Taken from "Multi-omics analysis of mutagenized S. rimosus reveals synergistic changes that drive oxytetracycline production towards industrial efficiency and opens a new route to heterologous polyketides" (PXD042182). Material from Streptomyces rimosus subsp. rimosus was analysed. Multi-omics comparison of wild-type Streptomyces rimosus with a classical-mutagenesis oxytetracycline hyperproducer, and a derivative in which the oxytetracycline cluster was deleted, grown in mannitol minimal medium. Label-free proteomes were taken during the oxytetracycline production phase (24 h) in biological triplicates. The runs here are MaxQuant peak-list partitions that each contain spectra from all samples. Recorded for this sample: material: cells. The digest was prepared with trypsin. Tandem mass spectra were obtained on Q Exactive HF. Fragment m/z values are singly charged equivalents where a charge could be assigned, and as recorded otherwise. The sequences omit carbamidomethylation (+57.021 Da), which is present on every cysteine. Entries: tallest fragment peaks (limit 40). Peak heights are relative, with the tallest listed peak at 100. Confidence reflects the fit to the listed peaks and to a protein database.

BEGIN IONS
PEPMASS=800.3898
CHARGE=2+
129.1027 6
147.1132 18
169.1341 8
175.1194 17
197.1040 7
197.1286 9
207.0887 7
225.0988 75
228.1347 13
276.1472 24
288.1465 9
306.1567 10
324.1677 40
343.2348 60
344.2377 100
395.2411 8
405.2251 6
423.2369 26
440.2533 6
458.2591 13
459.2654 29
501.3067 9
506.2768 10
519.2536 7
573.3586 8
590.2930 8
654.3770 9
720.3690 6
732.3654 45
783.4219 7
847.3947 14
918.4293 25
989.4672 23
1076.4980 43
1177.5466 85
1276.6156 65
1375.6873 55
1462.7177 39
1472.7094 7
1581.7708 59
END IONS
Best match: HSVVTSAADAAAGTGER - 99%
Mass error: +0.1 ppm
Cleavages seen: 12 of 16
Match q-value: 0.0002
Species: Streptomyces rimosus
Observed mass: 1598.765 Da
Fragment annotation: 1177.5466 y13, 225.0988 b2, 1276.6156 y14, 1375.6873 y15, 732.3654 y8, 1076.4980 y12, 324.1677 b3, 1462.7177 y16, 423.2369 b4, 918.4293 y10, 989.4672 y11, 175.1194 y1, 847.3947 y9, 306.1567 b3-18, 506.2768 b5-18, 395.2411 a4, 590.2930 y6, 207.0887 b2-18, 197.1040 a2, 519.2536 y5, 405.2251 b4-18